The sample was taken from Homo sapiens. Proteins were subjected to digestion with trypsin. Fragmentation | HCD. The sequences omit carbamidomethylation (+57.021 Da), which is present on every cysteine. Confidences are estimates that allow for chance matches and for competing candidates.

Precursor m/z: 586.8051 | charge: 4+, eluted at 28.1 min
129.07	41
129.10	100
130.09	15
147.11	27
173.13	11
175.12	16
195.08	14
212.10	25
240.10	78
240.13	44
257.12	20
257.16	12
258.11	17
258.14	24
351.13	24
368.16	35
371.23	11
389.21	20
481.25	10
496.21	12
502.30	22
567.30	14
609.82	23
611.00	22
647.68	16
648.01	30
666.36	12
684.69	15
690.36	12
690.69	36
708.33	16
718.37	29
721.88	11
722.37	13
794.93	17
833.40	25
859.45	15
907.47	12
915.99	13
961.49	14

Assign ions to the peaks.
129.10 y1-H2O | 130.09 y1-NH3 | 147.11 y1 | 240.10 b2-H2O | 257.12 internal-QQ | 257.16 y2-H2O | 258.11 b2 | 258.14 y2-NH3 | 368.16 b3-H2O | 371.23 internal-IEK | 389.21 y3 | 481.25 y8 2+ | 496.21 b4-H2O | 502.30 y4 | 609.82 y10 2+ | 611.00 y15 3+ | 666.36 y11 2+ | 718.37 y6 | 721.88 y12-H2O 2+ | 722.37 y12-NH3 2+ | 794.93 y13 2+ | 833.40 y7 | 859.45 y14 2+ | 915.99 y15 2+ | 961.49 y8

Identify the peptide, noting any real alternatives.
EQQQIEKEIKEKDSELNQK (0.99)

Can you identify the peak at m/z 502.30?
The peak at m/z 502.30 belongs to y4, i.e. the last 4 residues (LNQK), charge 1+.

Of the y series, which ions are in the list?
y1, y3, y4, y6, y7, y8, y10, y11, y13, y14 and y15.

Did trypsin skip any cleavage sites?
Missed after K7, K10 and K12; count 3.